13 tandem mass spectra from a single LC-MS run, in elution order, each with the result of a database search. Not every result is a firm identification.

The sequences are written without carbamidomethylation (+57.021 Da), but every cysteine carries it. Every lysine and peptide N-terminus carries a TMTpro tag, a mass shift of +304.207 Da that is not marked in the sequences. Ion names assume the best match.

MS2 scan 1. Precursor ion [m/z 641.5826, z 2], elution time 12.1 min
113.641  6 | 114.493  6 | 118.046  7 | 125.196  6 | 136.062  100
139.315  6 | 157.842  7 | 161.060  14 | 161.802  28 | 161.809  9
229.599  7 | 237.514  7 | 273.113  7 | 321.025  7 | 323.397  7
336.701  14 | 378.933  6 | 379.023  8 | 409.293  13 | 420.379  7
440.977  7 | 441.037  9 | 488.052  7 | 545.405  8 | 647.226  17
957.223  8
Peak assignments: none
Top hit: not identified
Measured neutral mass: 1281.151 Da

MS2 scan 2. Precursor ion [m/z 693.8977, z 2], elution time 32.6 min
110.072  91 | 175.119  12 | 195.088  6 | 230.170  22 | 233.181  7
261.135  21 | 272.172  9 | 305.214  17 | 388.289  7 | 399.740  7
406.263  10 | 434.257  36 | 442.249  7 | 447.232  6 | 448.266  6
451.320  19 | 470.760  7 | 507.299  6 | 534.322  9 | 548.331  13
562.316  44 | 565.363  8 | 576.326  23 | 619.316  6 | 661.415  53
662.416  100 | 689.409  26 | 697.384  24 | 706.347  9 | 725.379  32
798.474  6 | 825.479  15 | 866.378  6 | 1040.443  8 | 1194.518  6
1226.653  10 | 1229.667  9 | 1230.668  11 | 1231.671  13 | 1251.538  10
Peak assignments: none
Top hit: no reliable match
Measured neutral mass: 1385.781 Da

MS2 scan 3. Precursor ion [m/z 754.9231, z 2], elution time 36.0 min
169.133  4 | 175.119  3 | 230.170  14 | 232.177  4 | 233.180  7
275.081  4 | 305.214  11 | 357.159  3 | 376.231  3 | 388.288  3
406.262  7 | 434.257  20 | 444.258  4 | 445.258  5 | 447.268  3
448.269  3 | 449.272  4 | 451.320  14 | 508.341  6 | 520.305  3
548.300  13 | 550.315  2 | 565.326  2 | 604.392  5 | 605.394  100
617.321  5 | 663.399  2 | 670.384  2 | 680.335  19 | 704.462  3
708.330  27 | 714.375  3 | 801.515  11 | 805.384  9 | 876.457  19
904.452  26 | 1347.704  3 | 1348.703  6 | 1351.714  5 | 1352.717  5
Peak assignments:
- y1, 451.32
- y2, 508.34
- y3, 605.39
- y4, 704.46
- y5, 801.52
- b1, 434.26
- b2, 548.30
- b3, 708.33
- b4, 805.38
- b5, 904.45
- a1, 406.26
- a2, 520.31
- a3, 680.34
- a5, 876.46
- int. NC, 275.08
- int. CPV, 357.16
- tag ion, 305.21
Top hit: ENCPVPGK
ID confidence: very likely, 90%
Calculated monoisotopic mass: 1507.8314 Da | Mass error: +0.2 ppm | Matched intensity: 75% | Measured neutral mass: 1507.832 Da

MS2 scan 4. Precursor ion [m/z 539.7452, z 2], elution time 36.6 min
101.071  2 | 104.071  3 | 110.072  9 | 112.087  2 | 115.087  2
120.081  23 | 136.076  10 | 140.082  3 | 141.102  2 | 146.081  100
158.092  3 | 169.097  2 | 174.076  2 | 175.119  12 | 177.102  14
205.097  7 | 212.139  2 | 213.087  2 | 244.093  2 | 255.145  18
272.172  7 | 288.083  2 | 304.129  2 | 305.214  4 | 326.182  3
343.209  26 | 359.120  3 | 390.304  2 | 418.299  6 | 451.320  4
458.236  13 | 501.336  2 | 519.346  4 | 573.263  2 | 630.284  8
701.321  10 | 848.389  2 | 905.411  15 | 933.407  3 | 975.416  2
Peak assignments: none
Top hit: not identified
Measured neutral mass: 1077.476 Da

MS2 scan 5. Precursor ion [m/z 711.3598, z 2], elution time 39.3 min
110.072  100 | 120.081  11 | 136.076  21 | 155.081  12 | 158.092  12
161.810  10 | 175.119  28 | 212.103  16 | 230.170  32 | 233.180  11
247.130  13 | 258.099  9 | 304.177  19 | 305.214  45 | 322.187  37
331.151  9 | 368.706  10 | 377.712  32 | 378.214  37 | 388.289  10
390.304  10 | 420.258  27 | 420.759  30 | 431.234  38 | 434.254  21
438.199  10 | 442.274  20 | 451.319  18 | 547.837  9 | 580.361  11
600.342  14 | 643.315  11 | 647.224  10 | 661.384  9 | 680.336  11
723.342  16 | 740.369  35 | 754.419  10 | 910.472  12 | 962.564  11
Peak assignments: none
Top hit: no confident match
Measured neutral mass: 1420.705 Da

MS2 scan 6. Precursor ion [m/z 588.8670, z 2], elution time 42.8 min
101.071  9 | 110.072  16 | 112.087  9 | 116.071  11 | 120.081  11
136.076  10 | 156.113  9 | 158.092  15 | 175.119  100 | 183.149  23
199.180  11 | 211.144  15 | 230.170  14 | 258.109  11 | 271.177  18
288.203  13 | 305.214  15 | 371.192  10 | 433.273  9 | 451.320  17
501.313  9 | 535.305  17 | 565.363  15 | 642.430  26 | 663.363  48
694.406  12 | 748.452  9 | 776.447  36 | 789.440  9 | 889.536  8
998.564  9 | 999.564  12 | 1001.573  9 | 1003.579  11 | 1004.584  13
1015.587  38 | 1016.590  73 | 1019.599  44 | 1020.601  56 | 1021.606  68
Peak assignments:
- y1, 175.12
- y2, 288.20
- y5, 642.43
- b2, 535.31
- b3, 663.36
- b4, 776.45
- b5, 889.54
- y1-NH3, 158.09
- y2-NH3, 271.18
- a4, 748.45
- int. EQL, 371.19
- imm. Q, 101.07
- imm. R-NH3, 112.09
- tag ion, 305.21
Top hit: TEQLIIR
ID confidence: near certain, 98%
Calculated monoisotopic mass: 1175.7199 Da | Mass error: -0.4 ppm | Matched intensity: 38% | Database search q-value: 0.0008 | Protein match: NPC intracellular cholesterol transporter 1 (NPC1, O15118) | Measured neutral mass: 1175.719 Da

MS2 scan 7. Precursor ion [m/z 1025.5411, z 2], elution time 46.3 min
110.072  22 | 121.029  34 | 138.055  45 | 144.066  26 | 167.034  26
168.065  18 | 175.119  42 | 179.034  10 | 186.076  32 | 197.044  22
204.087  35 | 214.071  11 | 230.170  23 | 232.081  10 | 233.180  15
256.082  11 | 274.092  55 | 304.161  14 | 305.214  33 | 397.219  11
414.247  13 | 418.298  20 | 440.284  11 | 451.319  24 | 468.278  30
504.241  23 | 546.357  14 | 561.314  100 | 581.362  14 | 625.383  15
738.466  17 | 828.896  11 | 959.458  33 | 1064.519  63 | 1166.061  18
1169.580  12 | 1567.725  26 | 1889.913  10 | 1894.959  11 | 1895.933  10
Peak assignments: none
Top hit: none found
Measured neutral mass: 2049.068 Da

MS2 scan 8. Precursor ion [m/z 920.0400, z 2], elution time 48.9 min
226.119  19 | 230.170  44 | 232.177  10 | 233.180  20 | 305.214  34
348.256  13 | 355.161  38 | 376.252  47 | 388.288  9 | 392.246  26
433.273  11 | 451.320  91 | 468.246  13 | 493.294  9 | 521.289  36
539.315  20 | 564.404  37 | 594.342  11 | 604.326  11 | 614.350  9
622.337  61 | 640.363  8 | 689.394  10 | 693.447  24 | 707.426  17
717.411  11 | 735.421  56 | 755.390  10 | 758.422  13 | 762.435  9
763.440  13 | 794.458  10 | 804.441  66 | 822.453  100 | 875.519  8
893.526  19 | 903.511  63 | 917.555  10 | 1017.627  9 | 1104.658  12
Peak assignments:
- y1, 451.32
- y2, 564.40
- y3, 693.45
- y6, 1017.63
- y7, 1104.66
- b1, 392.25
- b2, 521.29
- b3, 622.34
- b4, 735.42
- b5, 822.45
- b3-H2O, 604.33
- b4-H2O, 717.41
- b5-H2O, 804.44
- b6-H2O, 903.51
- a2, 493.29
- a3, 594.34
- a4, 707.43
- a5, 794.46
- int. PQ, 226.12
- int. PQE, 355.16
- int. PQEI, 468.25
- tag ion, 305.21
Top hit: SETISVPQEIK
ID confidence: near certain, 99%
Calculated monoisotopic mass: 1838.0646 Da | Mass error: +0.4 ppm | Matched intensity: 73% | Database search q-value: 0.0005 | Protein match: Molybdopterin synthase sulfur carrier subunit (MOCS2, O96033) | Measured neutral mass: 1838.065 Da

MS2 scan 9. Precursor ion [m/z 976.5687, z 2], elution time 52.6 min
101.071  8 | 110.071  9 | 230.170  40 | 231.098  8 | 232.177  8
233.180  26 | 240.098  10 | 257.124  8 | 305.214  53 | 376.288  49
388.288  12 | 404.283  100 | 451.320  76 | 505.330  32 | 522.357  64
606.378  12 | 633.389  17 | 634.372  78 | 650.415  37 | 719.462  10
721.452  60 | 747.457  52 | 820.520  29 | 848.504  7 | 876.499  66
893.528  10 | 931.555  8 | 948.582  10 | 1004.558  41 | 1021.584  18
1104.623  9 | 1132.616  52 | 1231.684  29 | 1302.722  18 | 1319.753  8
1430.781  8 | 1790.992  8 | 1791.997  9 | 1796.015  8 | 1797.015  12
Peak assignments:
- y1, 451.32
- y2, 522.36
- y3, 650.42
- y4, 721.45
- y5, 820.52
- y6, 948.58
- b1, 404.28
- b2, 505.33
- b3, 634.37
- b4, 747.46
- b5, 876.50
- b6, 1004.56
- b7, 1132.62
- b8, 1231.68
- b9, 1302.72
- b10, 1430.78
- y3-NH3, 633.39
- y6-NH3, 931.56
- a1, 376.29
- a3, 606.38
- a4, 719.46
- a5, 848.50
- a7, 1104.62
- int. TE, 231.10
- int. QQ, 257.12
- imm. Q, 101.07
- tag ion, 305.21
Top hit: VTELEQQVAQAK
ID confidence: near certain, 99%
Calculated monoisotopic mass: 1951.1235 Da | Mass error: -0.4 ppm | Matched intensity: 84% | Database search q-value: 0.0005 | Protein match: SH3 domain-binding protein 5-like (SH3BP5L, Q7L8J4) | Measured neutral mass: 1951.123 Da

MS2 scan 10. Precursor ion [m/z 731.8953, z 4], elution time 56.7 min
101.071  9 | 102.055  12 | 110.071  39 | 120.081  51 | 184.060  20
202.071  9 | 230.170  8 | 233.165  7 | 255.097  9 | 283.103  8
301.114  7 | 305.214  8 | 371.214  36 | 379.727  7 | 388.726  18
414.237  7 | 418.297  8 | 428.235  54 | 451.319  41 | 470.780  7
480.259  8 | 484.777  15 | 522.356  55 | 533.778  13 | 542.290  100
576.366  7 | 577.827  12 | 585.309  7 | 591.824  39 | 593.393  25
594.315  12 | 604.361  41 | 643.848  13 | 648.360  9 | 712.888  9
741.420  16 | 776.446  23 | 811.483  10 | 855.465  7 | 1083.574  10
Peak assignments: none
Top hit: unknown
Measured neutral mass: 2923.552 Da

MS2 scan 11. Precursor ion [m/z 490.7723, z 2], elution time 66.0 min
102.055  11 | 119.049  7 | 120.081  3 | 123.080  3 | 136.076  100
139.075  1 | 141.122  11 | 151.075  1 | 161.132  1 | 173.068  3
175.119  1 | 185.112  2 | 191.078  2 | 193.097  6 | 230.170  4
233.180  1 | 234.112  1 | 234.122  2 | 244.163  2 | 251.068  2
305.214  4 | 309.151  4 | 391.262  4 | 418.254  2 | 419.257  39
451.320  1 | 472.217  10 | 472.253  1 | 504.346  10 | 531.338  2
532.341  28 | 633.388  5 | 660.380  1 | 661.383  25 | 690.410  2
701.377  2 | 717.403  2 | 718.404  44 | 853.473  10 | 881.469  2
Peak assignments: none
Top hit: unassigned
Measured neutral mass: 979.530 Da

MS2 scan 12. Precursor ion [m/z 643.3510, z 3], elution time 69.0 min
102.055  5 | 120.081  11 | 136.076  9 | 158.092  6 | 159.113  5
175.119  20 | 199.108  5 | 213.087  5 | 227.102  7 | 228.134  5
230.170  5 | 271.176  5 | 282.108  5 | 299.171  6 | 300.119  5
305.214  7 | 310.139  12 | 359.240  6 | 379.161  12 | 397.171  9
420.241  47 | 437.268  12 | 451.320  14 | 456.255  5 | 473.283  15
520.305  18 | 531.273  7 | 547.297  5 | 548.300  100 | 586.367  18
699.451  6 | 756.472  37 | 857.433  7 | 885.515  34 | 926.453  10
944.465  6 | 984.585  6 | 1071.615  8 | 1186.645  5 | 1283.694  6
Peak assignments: none
Top hit: unknown
Measured neutral mass: 1927.031 Da

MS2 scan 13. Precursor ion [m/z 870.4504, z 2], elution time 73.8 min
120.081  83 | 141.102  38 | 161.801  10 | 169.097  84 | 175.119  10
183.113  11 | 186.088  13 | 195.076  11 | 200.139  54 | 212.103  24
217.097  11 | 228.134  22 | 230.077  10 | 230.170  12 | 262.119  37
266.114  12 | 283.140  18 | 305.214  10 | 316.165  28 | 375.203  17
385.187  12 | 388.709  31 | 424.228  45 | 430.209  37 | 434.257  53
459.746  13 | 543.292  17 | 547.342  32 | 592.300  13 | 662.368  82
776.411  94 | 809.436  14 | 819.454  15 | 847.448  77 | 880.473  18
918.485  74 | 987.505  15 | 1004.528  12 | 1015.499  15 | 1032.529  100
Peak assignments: none
Top hit: none found
Measured neutral mass: 1738.886 Da

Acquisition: Species of origin: Homo sapiens. Protein cleavage by trypsin. Instrument used: Q Exactive. Fragmentation used: HCD.